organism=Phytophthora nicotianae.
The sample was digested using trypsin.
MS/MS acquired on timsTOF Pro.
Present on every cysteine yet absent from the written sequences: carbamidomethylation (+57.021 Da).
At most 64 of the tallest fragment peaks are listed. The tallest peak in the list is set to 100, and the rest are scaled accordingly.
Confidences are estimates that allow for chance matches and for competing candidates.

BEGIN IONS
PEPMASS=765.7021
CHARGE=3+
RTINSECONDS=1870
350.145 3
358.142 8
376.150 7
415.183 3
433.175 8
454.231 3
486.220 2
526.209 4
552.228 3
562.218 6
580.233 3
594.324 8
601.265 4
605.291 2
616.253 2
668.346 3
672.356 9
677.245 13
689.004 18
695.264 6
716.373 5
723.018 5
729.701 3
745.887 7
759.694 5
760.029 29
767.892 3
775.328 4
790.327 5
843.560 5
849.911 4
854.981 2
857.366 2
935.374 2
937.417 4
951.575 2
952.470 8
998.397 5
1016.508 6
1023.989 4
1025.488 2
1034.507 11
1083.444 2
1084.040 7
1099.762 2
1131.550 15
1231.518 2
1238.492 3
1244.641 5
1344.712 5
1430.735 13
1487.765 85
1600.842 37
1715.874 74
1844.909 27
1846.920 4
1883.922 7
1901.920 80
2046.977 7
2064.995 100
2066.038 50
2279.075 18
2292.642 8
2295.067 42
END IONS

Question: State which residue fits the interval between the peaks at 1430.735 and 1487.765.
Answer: A residue mass of 57.021, that of glycine (G), matches the observed gap of 57.030.

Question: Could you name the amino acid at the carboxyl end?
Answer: Lysine [K].

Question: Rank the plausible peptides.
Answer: ETYGEDLGSVLDGDLHGDFKK (confidence 99%)

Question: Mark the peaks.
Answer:
376.150: b3-H2O
415.183: internal-GEDL
433.175: b4-H2O
562.218: b5-H2O
580.233: b5
594.324: y5
672.356: y12++
677.245: b6-H2O
689.004: y19+++
695.264: b6
759.694: precursor-H2O+++
760.029: precursor-NH3+++
790.327: b7-H2O
849.911: y16-NH3++
937.417: b18++
1016.508: y9
1023.989: y19-H2O++
1131.550: y10
1244.641: y11
1430.735: y13
1487.765: y14
1600.842: y15
1715.874: y16
1844.909: y17
1883.922: y18-H2O
1901.920: y18
2046.977: y19-H2O
2064.995: y19